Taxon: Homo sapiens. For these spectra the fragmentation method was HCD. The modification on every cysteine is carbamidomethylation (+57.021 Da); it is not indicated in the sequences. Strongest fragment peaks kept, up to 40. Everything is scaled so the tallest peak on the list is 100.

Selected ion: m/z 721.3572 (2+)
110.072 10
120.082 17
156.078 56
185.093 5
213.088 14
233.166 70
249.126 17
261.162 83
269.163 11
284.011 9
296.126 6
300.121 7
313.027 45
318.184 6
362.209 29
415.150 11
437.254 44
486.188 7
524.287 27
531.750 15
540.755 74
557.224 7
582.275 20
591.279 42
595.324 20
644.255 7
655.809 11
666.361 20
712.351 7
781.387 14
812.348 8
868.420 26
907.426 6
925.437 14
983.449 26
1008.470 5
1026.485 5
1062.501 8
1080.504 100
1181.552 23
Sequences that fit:
1. IFTPDSDAASPALH	0.99
Modifications: none | Theoretical neutral mass: 1440.6885 Da | Precursor mass error: +7.9 ppm | Backbone bonds with an ion: 11 of 13 | From protein: Down syndrome critical region protein 4 (DSCR4, P56555) | Protein positions: 14-27 | Taxon: Homo sapiens | Stretches of unproven order: I1-F2, P11-A12
Identified fragments: imm H = 110.072 | imm F = 120.082 | y1 = 156.078 | internal SP = 185.093 | internal PD = 213.088 | a2 = 233.166 | internal FT = 249.126 | b2 = 261.162 | y2 = 269.163 | internal PDS = 300.121 | b3 = 362.209 | internal PDSD = 415.150 | y4 = 437.254 | internal PDSDA = 486.188 | y5 = 524.287 | y11-H2O^2 = 531.750 | y11^2 = 540.755 | internal PDSDAA = 557.224 | y12-H2O^2 = 582.275 | y12^2 = 591.279 | y6 = 595.324 | y13-H2O^2 = 655.809 | y7 = 666.361 | parent-H2O^2 = 712.351 | y8 = 781.387 | y9 = 868.420 | y10 = 983.449 | y11-H2O = 1062.501 | y11 = 1080.504 | y12 = 1181.552